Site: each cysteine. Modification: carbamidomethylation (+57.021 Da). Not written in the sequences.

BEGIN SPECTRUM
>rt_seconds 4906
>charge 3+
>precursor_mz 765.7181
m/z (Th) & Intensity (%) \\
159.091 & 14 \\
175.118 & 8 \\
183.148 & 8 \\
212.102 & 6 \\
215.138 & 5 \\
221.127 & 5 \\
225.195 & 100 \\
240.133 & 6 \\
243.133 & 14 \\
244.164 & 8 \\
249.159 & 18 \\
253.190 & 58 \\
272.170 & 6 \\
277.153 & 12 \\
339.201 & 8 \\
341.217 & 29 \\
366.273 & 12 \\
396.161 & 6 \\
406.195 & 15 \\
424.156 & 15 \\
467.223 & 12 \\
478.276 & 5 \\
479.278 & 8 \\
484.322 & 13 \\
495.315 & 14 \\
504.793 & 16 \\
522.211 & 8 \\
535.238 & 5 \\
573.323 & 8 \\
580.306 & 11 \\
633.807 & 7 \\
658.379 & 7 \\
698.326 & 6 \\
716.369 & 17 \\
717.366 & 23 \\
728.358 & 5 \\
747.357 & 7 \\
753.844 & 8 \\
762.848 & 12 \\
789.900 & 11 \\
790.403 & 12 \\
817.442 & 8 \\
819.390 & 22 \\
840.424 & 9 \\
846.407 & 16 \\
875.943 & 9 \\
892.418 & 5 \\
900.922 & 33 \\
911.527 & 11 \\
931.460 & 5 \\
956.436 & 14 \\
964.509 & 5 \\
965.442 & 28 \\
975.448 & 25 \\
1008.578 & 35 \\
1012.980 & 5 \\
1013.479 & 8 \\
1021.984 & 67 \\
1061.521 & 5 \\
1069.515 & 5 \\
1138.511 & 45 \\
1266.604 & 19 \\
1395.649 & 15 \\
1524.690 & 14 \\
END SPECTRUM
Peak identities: 175.118 y1 +R | 467.223 y3 +YE | 580.306 y4 +L | 717.366 y5 +H | 846.407 y6 +E | 975.448 y7 +E | 1138.511 y8 +Y | 1266.604 y9 +K | 633.807 y9²⁺ | 1395.649 y10 +E | 698.326 y10²⁺ | 1524.690 y11 +E | 762.848 y11²⁺ | 819.390 y12²⁺ +L | 900.922 y13²⁺ +Y | 965.442 y14²⁺ +E | 1021.984 y15²⁺ +L | 253.190 b2 +[+26.0157]-LL | 366.273 b3 +L | 495.315 b4 +E | 658.379 b5 +Y | 789.900 b12²⁺ | 753.844 y11-H2O²⁺ | 956.436 y14-H2O²⁺ | 1012.980 y15-H2O²⁺ | 1013.479 y15-NH3²⁺ | 1069.515 y16-H2O²⁺ | 716.369 b11-H2O²⁺ | 225.195 a2 | 215.138 int(LE-CO) | 243.133 int(LE) | 249.159 int(YL-CO) | 277.153 int(YL) | 406.195 int(LEY) | 535.238 int(EYLE) | 790.403 b12²⁺ 13C
Candidates: {"[+26.0157]-LLLEYLEEKYEEHLYER": "85%", "something unlisted": "15%"}
Monoisotopic mass: 2294.1471 Da; Error: -6.4 ppm; Matched intensity: 72%; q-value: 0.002; Source protein: Glutathione S-transferase class-mu 26 kDa isozyme (P08515); Residues: 19-35; Organism: Schistosoma japonicum; Residues whose order the peaks leave open: L1-L2, Y15-E16

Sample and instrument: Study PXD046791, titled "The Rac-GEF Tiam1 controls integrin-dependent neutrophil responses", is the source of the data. The sample analysed here came from Mus musculus. Conditions of this sample: material: neutrophils; treatment: fMLP; bait GST-Rac1-G15A; extract: GST-Rac1-G15A pull-down, high-pH reversed-phase fractions. Enzymatic digestion was performed using trypsin. The fragmentation method was HCD, and the measurements were made on Orbitrap Fusion Lumos.